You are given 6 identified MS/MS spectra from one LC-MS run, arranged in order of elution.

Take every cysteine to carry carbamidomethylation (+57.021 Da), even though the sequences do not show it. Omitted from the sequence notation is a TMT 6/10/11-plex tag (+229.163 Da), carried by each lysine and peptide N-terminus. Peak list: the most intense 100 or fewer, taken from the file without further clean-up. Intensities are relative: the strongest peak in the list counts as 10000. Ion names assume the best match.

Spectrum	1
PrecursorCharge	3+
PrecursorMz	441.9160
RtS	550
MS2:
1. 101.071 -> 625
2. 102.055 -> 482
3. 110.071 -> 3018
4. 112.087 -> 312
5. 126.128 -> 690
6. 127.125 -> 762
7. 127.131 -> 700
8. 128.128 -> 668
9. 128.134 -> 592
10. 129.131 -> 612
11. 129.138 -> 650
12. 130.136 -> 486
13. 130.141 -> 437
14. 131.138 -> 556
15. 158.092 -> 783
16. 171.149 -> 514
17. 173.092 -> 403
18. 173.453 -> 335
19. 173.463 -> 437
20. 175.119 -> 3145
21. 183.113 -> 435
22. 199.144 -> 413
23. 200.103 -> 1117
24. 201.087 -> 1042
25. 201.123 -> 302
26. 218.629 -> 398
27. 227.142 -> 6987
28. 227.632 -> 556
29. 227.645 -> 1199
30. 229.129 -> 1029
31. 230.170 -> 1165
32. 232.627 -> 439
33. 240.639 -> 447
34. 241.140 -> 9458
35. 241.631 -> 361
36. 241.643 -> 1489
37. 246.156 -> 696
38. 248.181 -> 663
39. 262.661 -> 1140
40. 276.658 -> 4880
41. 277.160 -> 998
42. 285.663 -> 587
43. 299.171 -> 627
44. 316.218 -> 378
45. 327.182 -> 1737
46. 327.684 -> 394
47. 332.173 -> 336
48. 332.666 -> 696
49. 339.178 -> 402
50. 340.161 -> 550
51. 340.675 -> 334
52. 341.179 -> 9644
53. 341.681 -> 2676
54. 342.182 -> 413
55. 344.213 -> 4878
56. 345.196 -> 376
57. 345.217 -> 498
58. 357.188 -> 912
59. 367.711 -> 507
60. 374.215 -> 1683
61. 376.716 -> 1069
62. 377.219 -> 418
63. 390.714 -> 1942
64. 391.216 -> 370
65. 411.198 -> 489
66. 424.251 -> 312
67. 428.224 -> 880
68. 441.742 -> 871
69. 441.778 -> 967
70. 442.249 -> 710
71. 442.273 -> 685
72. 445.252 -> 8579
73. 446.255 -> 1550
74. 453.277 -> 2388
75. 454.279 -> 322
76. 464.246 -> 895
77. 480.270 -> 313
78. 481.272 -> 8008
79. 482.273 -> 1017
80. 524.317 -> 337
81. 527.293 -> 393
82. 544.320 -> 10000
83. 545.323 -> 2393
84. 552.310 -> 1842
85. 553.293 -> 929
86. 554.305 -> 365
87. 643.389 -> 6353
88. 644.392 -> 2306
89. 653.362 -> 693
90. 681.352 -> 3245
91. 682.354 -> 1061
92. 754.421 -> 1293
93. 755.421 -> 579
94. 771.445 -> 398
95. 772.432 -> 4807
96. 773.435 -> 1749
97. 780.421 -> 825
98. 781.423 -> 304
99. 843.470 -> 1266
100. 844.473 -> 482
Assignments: 175.119 is y1 +R, 246.156 is y2 +A, 374.215 is y3 +Q, 445.252 is y4 +A, 544.320 is y5 +V, 643.389 is y6 +V, 772.432 is y7 +Q(deam), 843.470 is y8 +A, 344.213 is b1 +N, 481.272 is b2 +H, 241.140 is b2++, 552.310 is b3 +A, 276.658 is b3++, 681.352 is b4 +Q(deam), 341.179 is b4++, 780.421 is b5 +V, 390.714 is b5++, 158.092 is y1-NH3, 229.129 is y2-NH3, 357.188 is y3-NH3, 428.224 is y4-NH3, 527.293 is y5-NH3, 464.246 is b2-NH3, 232.627 is b2-NH3++, 332.173 is b4-H2O++, 332.666 is b4-NH3++, 316.218 is a1, 453.277 is a2, 524.317 is a3, 171.149 is int. VV-CO, 173.092 is int. AQ(deam)-CO, 199.144 is int. VV, 200.103 is int. AQ, 201.087 is int. AQ(deam), 299.171 is int. VAQ, 101.071 is Imm-Q, 110.071 is Imm-H, 112.087 is Imm-R-NH3, 230.170 is whole tag, 126.128 is tag reporter, 127.125 is tag reporter, 127.131 is tag reporter, 128.128 is tag reporter, 128.134 is tag reporter, 129.131 is tag reporter, 129.138 is tag reporter, 130.136 is tag reporter, 130.141 is tag reporter, 131.138 is tag reporter, 241.643 is b2++ 13C, 277.160 is b3++ 13C, 341.681 is b4++ 13C, 342.182 is b4++ 13C2, 345.217 is b1 13C, 391.216 is b5++ 13C, 446.255 is y4 13C, 454.279 is a2 13C, 482.273 is b2 13C, 545.323 is y5 13C, 644.392 is y6 13C, 682.354 is b4 13C, 773.435 is y7 13C, 781.423 is b5 13C, 844.473 is y8 13C
Possible sequences:
#1 NHAQ(deam)VVAQAR [near certain, 99%]
Calculated mass: 1322.7258 Da
Precursor mass error: +0.3 ppm
Precursor neutral mass: 1322.726 Da

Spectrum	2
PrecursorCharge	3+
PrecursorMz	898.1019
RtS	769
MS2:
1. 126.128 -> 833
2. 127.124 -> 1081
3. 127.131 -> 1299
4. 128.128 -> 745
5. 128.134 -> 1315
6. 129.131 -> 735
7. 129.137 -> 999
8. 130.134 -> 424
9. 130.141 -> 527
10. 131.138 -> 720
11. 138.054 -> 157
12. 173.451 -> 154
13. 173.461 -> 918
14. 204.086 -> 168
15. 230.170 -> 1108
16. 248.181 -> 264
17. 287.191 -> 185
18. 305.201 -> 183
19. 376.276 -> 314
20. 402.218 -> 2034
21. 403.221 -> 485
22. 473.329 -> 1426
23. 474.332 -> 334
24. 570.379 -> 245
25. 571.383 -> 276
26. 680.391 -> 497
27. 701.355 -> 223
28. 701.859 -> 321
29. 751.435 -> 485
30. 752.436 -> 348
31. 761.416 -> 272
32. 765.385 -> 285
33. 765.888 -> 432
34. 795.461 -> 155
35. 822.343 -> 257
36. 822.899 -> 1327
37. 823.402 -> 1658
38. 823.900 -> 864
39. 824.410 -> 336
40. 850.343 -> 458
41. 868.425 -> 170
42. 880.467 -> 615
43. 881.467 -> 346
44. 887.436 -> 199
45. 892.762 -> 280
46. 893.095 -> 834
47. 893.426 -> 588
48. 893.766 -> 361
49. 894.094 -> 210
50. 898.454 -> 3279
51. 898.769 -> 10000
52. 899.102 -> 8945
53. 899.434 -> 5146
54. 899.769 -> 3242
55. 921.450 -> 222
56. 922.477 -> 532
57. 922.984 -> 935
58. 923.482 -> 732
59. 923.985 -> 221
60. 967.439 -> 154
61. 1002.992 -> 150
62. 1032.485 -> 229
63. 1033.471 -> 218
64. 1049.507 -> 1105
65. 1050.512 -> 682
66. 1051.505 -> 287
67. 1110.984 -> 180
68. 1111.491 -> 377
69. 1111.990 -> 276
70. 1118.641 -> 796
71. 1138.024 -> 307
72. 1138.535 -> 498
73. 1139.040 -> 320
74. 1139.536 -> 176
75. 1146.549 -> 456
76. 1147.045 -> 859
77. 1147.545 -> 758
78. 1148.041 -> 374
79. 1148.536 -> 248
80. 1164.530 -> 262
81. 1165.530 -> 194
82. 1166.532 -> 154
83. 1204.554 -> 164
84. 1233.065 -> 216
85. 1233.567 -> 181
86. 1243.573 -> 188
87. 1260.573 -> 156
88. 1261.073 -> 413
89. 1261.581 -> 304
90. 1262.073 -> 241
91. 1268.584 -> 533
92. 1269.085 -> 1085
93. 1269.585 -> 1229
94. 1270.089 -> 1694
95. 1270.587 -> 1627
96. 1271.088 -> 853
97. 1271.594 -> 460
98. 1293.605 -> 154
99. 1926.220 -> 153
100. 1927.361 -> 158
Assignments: 376.276 is y1 +K, 473.329 is y2 +P, 761.416 is y4 +CQ, 921.450 is y5 +C, 1049.507 is y6 +Q, 287.191 is b1 +G, 402.218 is b2 +N(deam), 850.343 is b5 +QCC, 701.355 is b8++ +PPK, 765.385 is b9++ +Q, 1032.485 is y6-NH3, 822.343 is a5, 230.170 is whole tag, 126.128 is tag reporter, 127.124 is tag reporter, 127.131 is tag reporter, 128.128 is tag reporter, 128.134 is tag reporter, 129.131 is tag reporter, 129.137 is tag reporter, 130.134 is tag reporter, 130.141 is tag reporter, 131.138 is tag reporter, 403.221 is b2 13C, 474.332 is y2 13C, 701.859 is b8++ 13C, 765.888 is b9++ 13C, 1050.512 is y6 13C
Possible sequences:
#1 GN(deam)QCCPPKQNQCCQPK [near certain, 99%]
Calculated mass: 2691.2958 Da
Precursor mass error: -4.4 ppm
Precursor neutral mass: 2691.284 Da

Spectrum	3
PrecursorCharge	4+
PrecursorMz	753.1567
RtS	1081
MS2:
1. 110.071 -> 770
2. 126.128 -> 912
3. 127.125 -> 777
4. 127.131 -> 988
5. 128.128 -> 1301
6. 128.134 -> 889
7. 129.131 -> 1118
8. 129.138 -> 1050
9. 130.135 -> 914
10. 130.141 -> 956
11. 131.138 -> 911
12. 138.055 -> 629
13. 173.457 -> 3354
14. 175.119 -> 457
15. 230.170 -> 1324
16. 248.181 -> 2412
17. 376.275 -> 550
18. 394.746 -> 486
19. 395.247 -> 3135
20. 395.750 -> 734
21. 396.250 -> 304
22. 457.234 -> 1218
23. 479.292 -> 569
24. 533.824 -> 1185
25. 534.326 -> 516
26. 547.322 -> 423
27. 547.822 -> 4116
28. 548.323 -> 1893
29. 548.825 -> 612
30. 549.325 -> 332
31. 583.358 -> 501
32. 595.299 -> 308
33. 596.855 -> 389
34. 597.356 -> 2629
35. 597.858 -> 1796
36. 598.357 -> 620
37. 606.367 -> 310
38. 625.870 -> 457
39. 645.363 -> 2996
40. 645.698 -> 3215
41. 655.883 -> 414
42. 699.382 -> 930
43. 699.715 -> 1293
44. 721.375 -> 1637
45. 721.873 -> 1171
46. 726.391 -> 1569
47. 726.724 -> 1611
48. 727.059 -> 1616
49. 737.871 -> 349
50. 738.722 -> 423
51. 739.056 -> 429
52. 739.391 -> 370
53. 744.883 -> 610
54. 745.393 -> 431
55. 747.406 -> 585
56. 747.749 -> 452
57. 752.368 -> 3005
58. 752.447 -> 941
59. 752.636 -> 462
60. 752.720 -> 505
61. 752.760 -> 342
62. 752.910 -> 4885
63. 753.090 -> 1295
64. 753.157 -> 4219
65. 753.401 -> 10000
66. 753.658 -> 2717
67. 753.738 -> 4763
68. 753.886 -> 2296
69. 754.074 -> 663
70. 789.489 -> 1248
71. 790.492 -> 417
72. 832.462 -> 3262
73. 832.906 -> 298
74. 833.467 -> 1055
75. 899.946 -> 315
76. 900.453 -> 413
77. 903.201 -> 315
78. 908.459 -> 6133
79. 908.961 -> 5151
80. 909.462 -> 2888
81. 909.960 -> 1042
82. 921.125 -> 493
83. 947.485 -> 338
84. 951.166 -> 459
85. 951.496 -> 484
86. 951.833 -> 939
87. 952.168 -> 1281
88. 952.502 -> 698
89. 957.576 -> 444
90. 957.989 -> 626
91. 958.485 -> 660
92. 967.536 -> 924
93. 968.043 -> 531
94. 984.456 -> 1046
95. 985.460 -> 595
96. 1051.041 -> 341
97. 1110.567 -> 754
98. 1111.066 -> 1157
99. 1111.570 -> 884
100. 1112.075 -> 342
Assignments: 376.275 is y1 +K, 606.367 is y3 +ET, 832.462 is y5 +PE, 947.485 is y6 +D, 737.871 is y11++, 908.459 is y14++ +PML, 957.989 is y15++ +V, 1110.567 is y18++ +PAH, 789.489 is b3 +SKD, 395.247 is b3++, 957.576 is b5 +PA, 479.292 is b5++, 547.822 is b6++ +H, 597.356 is b7++ +V, 726.391 is b16+++, 899.946 is y14-NH3++, 752.910 is precursor++++, 110.071 is Imm-H, 230.170 is whole tag, 126.128 is tag reporter, 127.125 is tag reporter, 127.131 is tag reporter, 128.128 is tag reporter, 128.134 is tag reporter, 129.131 is tag reporter, 129.138 is tag reporter, 130.135 is tag reporter, 130.141 is tag reporter, 131.138 is tag reporter, 395.750 is b3++ 13C, 396.250 is b3++ 13C2, 548.323 is b6++ 13C, 548.825 is b6++ 13C2, 549.325 is b6++ 13C3, 597.858 is b7++ 13C, 598.357 is b7++ 13C2, 726.724 is b16+++ 13C, 727.059 is b16+++ 13C2, 753.157 is precursor++++ 13C, 753.401 is precursor++++ 13C2, 753.658 is precursor++++ 13C3, 790.492 is b3 13C, 833.467 is y5 13C, 900.453 is y14-NH3++ 13C, 908.961 is y14++ 13C, 909.462 is y14++ 13C2, 909.960 is y14++ 13C3, 958.485 is y15++ 13C, 1111.066 is y18++ 13C, 1111.570 is y18++ 13C2, 1112.075 is y18++ 13C3
Possible sequences:
#1 SKDPAHVPMLAGNREDPEETK picked at isotope +1 [very likely, 85%]
#2 something unlisted [long shot, 15%]
Calculated mass: 3007.6006 Da
Precursor neutral mass: 3008.598 Da (M+1 peak)

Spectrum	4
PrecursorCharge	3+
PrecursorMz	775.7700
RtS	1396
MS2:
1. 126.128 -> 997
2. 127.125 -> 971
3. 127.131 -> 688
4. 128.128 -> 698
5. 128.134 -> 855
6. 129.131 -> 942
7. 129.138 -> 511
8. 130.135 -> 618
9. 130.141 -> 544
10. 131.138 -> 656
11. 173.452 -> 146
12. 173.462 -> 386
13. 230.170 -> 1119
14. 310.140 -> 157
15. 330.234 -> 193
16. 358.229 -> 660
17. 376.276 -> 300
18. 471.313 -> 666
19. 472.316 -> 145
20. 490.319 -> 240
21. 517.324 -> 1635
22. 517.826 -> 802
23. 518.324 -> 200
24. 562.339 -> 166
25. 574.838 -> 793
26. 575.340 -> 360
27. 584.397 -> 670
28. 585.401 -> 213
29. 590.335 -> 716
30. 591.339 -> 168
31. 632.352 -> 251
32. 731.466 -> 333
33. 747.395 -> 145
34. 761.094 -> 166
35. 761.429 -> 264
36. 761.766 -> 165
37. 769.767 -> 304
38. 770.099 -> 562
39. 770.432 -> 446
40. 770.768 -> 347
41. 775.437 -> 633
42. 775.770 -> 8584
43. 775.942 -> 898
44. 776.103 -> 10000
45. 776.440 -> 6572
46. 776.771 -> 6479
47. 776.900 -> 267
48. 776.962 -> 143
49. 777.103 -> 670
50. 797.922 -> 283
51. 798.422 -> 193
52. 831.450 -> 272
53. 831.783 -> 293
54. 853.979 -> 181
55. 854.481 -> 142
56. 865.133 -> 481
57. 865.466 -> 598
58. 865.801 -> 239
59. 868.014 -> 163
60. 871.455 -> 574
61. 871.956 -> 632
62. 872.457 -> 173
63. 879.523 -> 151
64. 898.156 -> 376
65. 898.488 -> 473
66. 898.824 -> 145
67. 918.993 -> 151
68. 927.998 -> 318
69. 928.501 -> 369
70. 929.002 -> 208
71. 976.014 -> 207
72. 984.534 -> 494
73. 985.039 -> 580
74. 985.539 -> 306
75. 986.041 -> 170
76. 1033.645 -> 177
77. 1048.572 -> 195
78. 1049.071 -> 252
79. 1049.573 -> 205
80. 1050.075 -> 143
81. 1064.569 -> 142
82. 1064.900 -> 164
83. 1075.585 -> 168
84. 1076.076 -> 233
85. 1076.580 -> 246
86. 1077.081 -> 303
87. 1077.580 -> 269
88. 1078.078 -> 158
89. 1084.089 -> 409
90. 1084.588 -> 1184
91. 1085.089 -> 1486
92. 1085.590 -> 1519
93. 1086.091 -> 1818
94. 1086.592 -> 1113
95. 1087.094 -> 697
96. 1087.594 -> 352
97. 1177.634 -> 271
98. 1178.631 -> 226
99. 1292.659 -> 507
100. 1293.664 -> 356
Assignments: 376.276 is y1 +K, 490.319 is y2 +N, 1033.645 is y5 +GKE, 517.324 is y5++, 574.838 is y6++ +N(deam), 632.352 is y7++ +D, 747.395 is y9++ +TE, 797.922 is y10++ +T, 871.455 is y11++ +F, 927.998 is y12++ +I, 984.534 is y13++ +L, 358.229 is b1 +Q, 471.313 is b2 +L, 584.397 is b3 +I, 731.466 is b4 +F, 1177.634 is b8, 1292.659 is b9 +N(deam), 853.979 is b11++ +GK, 918.993 is y12-H2O++, 330.234 is a1, 769.767 is precursor-H2O+++, 770.099 is precursor-NH3+++, 775.770 is precursor+++, 230.170 is whole tag, 126.128 is tag reporter, 127.125 is tag reporter, 127.131 is tag reporter, 128.128 is tag reporter, 128.134 is tag reporter, 129.131 is tag reporter, 129.138 is tag reporter, 130.135 is tag reporter, 130.141 is tag reporter, 131.138 is tag reporter, 472.316 is b2 13C, 517.826 is y5++ 13C, 518.324 is y5++ 13C2, 575.340 is y6++ 13C, 585.401 is b3 13C, 770.432 is precursor-NH3+++ 13C, 770.768 is precursor-NH3+++ 13C2, 776.103 is precursor+++ 13C, 776.440 is precursor+++ 13C2, 776.771 is precursor+++ 13C3, 798.422 is y10++ 13C, 854.481 is b11++ 13C, 871.956 is y11++ 13C, 872.457 is y11++ 13C2, 928.501 is y12++ 13C, 929.002 is y12++ 13C2, 985.039 is y13++ 13C, 985.539 is y13++ 13C2, 986.041 is y13++ 13C3, 1178.631 is b8 13C, 1293.664 is b9 13C
Possible sequences:
#1 QLIFTTEDN(deam)GKENK [near certain, 99%]
Calculated mass: 2324.2832 Da
Precursor mass error: +2.1 ppm
Precursor neutral mass: 2324.288 Da

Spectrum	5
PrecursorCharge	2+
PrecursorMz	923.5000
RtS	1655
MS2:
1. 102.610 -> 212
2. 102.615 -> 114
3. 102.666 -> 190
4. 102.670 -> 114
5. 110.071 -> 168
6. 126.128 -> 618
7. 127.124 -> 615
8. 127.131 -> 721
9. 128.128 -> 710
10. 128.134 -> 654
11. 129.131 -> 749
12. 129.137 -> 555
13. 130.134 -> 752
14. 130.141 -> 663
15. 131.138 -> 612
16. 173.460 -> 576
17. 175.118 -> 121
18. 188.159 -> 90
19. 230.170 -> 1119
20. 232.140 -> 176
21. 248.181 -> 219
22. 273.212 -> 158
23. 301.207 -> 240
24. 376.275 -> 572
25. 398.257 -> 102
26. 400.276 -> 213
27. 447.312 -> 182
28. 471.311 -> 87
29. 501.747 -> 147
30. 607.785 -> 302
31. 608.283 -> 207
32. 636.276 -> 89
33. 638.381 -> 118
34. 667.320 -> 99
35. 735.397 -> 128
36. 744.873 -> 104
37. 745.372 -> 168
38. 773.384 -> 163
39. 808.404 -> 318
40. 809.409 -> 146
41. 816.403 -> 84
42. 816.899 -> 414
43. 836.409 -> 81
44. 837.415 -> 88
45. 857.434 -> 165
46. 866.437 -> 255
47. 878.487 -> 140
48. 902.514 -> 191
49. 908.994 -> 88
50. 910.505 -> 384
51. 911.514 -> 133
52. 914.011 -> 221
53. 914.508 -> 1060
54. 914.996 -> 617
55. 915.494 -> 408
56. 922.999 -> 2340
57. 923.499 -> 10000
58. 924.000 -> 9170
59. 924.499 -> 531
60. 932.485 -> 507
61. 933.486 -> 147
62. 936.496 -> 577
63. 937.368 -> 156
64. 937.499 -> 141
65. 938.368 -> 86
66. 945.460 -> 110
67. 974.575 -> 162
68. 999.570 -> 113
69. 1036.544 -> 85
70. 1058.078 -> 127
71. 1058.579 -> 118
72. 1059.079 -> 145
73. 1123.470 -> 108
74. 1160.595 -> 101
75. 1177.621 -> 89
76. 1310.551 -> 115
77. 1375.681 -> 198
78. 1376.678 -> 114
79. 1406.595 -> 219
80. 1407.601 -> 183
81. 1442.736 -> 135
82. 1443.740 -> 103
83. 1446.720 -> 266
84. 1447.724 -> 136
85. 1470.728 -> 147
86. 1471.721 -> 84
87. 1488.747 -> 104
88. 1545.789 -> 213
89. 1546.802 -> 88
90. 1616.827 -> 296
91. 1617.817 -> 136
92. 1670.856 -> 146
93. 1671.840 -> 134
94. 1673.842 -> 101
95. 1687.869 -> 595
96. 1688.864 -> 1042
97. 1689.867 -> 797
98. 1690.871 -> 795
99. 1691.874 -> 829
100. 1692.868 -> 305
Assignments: 376.275 is y1 +K, 910.505 is y5, 1160.595 is y7 +LD(na), 1375.681 is y9 +SQ, 1446.720 is y10 +A, 1545.789 is y11 +V, 301.207 is b1 +A, 400.276 is b2 +V, 471.311 is b3 +A, 936.496 is b7, 1470.728 is b11, 273.212 is a1, 1442.736 is a11, 923.499 is precursor++, 230.170 is whole tag, 126.128 is tag reporter, 127.124 is tag reporter, 127.131 is tag reporter, 128.128 is tag reporter, 128.134 is tag reporter, 129.131 is tag reporter, 129.137 is tag reporter, 130.134 is tag reporter, 130.141 is tag reporter, 131.138 is tag reporter, 911.514 is y5 13C, 924.000 is precursor++ 13C, 924.499 is precursor++ 13C2, 937.499 is b7 13C, 1376.678 is y9 13C, 1443.740 is a11 13C, 1447.724 is y10 13C, 1471.721 is b11 13C, 1546.802 is y11 13C
Possible sequences:
#1 AVASQLDCNFLK and a sodium ion in place of a proton (+21.982 Da), position not fixed by the fragments [very likely, 90%]
Precursor neutral mass: 1844.985 Da

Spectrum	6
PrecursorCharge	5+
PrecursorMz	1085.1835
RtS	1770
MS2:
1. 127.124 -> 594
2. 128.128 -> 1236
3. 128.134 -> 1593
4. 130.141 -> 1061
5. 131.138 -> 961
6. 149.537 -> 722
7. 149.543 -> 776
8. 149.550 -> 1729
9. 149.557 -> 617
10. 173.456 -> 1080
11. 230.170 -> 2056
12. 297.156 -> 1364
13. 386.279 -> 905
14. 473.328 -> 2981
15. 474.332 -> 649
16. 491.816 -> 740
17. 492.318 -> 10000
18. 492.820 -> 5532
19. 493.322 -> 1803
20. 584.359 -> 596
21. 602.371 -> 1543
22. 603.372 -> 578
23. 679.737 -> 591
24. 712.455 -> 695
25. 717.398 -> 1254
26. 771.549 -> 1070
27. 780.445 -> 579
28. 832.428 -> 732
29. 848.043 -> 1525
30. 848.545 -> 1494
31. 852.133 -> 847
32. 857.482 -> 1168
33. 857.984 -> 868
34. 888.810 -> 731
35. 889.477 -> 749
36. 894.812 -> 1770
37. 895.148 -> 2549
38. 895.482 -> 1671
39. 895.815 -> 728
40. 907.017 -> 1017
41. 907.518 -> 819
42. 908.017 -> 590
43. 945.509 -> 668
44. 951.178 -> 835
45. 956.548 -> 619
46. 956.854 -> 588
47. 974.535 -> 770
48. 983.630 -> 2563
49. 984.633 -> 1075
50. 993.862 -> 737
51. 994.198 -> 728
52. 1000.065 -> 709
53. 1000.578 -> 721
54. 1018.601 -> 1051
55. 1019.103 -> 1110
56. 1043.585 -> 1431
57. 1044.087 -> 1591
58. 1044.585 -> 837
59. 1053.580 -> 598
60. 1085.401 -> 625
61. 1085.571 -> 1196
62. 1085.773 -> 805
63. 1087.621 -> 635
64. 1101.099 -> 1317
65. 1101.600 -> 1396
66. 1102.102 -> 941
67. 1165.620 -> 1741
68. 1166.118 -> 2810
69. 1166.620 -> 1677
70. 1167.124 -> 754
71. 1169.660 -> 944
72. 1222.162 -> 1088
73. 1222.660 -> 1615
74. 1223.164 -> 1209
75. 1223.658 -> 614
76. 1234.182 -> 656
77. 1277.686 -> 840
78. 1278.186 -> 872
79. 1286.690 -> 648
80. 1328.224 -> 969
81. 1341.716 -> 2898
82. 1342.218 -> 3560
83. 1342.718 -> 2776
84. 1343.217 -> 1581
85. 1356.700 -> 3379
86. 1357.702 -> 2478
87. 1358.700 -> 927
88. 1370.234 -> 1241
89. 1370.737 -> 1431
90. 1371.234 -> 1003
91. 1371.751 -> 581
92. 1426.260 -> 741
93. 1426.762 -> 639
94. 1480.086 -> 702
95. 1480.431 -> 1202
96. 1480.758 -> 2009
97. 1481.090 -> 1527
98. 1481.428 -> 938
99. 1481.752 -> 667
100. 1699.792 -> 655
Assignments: 473.328 is y2 +PK, 602.371 is y3 +E, 717.398 is y4 +D, 832.428 is y5 +D, 945.509 is y6 +L, 1356.700 is y10, 857.482 is y11++ +K, 907.017 is y12++ +V, 956.548 is y13++ +V, 1000.065 is y14++ +S, 1043.585 is y15++ +S, 1101.099 is y16++ +D, 1165.620 is y17++ +E, 1222.162 is y18++ +I, 1370.234 is y21++ +PAQ, 1480.086 is y34+++, 771.549 is b3 +AKI, 386.279 is b3++, 983.630 is b5 +PD, 492.318 is b5++, 584.359 is b7++ +PS, 848.043 is b10++ +AVK, 1018.601 is b13++ +PED, 1341.716 is b18++, 894.812 is b18+++, 1277.686 is y19-NH3++, 297.156 is int. PAQ, 712.455 is int. PSAVK, 230.170 is whole tag, 127.124 is tag reporter, 128.128 is tag reporter, 128.134 is tag reporter, 130.141 is tag reporter, 131.138 is tag reporter, 474.332 is y2 13C, 492.820 is b5++ 13C, 493.322 is b5++ 13C2, 603.372 is y3 13C, 848.545 is b10++ 13C, 857.984 is y11++ 13C, 895.148 is b18+++ 13C, 895.482 is b18+++ 13C2, 895.815 is b18+++ 13C3, 907.518 is y12++ 13C, 908.017 is y12++ 13C2, 984.633 is b5 13C, 1019.103 is b13++ 13C, 1044.087 is y15++ 13C, 1044.585 is y15++ 13C2, 1101.600 is y16++ 13C, 1102.102 is y16++ 13C2, 1166.118 is y17++ 13C, 1166.620 is y17++ 13C2, 1167.124 is y17++ 13C3, 1222.660 is y18++ 13C, 1223.164 is y18++ 13C2, 1223.658 is y18++ 13C3, 1278.186 is y19-NH3++ 13C, 1342.218 is b18++ 13C, 1342.718 is b18++ 13C2, 1343.217 is b18++ 13C3, 1357.702 is y10 13C, 1358.700 is y10 13C2, 1370.737 is y21++ 13C, 1371.234 is y21++ 13C2, 1480.431 is y34+++ 13C, 1480.758 is y34+++ 13C2, 1481.090 is y34+++ 13C3
Possible sequences:
#1 AKIPDPSAVKPEDWDESEPAQIEDSSVVKPAGWLDDEPK picked at isotope +1 [near certain, 99%]
Calculated mass: 5419.8690 Da
Precursor neutral mass: 5420.881 Da (M+1 peak)

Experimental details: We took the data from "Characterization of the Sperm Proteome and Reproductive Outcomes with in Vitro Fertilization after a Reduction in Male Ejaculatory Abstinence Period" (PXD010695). The sample was obtained from Homo sapiens. Sample details: material: sperm from semen; clinical group: normal. The protease used was trypsin. Note that the data were acquired on Orbitrap Fusion with HCD fragmentation.